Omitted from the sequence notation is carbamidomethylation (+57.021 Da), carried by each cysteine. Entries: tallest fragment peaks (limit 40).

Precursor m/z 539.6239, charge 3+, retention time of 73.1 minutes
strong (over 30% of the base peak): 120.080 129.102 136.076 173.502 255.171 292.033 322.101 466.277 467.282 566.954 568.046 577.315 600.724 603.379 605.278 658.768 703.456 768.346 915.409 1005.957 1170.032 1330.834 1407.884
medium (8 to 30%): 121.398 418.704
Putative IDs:
- [Formyl]-SRFWYFVSQLKK (0.15)
- S[Formyl]RFWYFVSQLKK (0.15)
Fragment ions (first sequence):
immonium F	120.080
y1-H2O	129.102
immonium Y	136.076
y5	603.379
b4	605.278
b5	768.346
b6	915.409

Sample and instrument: Biological source: Mus musculus. The sample: strain: CD-1 IGS. Enzymatic digestion was performed using trypsin. MS/MS acquired on Orbitrap Fusion.